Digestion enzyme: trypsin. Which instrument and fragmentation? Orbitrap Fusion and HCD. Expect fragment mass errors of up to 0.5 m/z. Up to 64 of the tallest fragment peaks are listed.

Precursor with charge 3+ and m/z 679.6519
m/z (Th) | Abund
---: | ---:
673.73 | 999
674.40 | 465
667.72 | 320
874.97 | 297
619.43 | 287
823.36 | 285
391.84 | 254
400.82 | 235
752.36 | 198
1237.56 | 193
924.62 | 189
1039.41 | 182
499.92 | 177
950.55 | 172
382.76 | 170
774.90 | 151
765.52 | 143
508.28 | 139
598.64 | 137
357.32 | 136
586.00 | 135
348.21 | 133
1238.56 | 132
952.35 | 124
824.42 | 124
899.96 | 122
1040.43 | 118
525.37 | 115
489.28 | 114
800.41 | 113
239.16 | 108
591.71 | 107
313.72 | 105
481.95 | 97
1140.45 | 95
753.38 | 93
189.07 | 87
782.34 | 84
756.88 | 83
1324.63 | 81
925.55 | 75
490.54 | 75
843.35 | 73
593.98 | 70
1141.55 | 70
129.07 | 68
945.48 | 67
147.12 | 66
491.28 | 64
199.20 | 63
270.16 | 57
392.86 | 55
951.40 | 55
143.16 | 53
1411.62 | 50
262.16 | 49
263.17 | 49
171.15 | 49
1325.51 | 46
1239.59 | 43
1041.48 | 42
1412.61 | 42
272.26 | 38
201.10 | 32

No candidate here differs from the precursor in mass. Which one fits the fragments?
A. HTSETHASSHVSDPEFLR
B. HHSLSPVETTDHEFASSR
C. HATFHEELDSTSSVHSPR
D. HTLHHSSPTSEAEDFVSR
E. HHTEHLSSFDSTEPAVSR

D = HTLHHSSPTSEAEDFVSR. How many b and y ions does each candidate match? 7 for A, 5 for B, 3 for C, 23 for D and 4 for E.

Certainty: 99%
Ions assigned: 239.16 [b2] | 262.16 [y2] | 313.72 [b5^2] | 357.32 [b6^2] | 400.82 [b7^2] | 489.28 [b4] | 499.92 [b9^2] | 508.28 [y4] | 619.43 [y11^2] | 673.73 [precursor-H2O^3] | 752.36 [y6] | 753.38 [y6 iso1] | 765.52 [b14^2] | 774.90 [y14^2] | 782.34 [b7-H2O] | 800.41 [b7] | 823.36 [y7] | 824.42 [y7 iso1] | 843.35 [y15^2] | 899.96 [y16^2] | 950.55 [y17^2] | 952.35 [y8] | 1039.41 [y9] | 1040.43 [y9 iso1] | 1140.45 [y10] | 1141.55 [y10 iso1] | 1237.56 [y11] | 1238.56 [y11 iso1] | 1324.63 [y12] | 1325.51 [y12 iso1] | 1411.62 [y13] | 1412.61 [y13 iso1]